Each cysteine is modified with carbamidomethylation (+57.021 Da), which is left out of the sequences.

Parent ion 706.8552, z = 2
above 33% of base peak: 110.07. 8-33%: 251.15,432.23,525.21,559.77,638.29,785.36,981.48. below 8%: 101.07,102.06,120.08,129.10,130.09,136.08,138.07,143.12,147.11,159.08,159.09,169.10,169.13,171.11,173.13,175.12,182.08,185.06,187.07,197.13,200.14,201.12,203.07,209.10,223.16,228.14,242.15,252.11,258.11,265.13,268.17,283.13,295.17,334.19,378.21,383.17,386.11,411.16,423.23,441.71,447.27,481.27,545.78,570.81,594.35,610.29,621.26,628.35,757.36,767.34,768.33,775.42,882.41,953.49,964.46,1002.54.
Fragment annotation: y1 +Y (182.08) | y2 +I (295.17) | y3 +H (432.23) | y5 +PV (628.35) | y6 +F (775.42) | y8 +NL (1002.54) | b2 +DS (203.07) | b4 +AH (411.16) | b5 +N (525.21) | b6 +L (638.29) | b7 +F (785.36) | b8 +P (882.41) | b8 2+ (441.71) | b9 +V (981.48) | b10 2+ +H (559.77) | b2-H2O (185.06) | b6-NH3 (621.26) | b7-NH3 (768.33) | b9-NH3 (964.46) | a4 (383.17) | a6 (610.29) | a7 (757.36) | a9 (953.49) | internal-SA (159.08) | internal-PV-CO (169.13) | internal-PV (197.13) | internal-NL-CO (200.14) | internal-AH (209.10) | internal-HI-CO (223.16) | internal-NL (228.14) | internal-HI (251.15) | internal-HN (252.11) | internal-PVH (334.19) | internal-PVHI (447.27) | imm(H) (110.07) | imm(F) (120.08) | imm(Y) (136.08)
Top hit: DSAHNLFPVHIY
Assignment confidence: confident, 99%
Lower-ranked matches: none close
Error: +5.2 ppm
Matched intensity: 83%
Bonds covered: 9 of 11
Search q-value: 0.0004

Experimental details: Dried whole insects milled to powder; heterogeneous phase digestion with trypsin after TCEP reduction and IAA alkylation; nano-HPLC C18 (short 12 min or long 92 min gradient), Q Exactive DDA top 10. Sample details: material: dried whole insect powder. Peptides were generated by digestion with trypsin. The measurements were made on Q Exactive HF.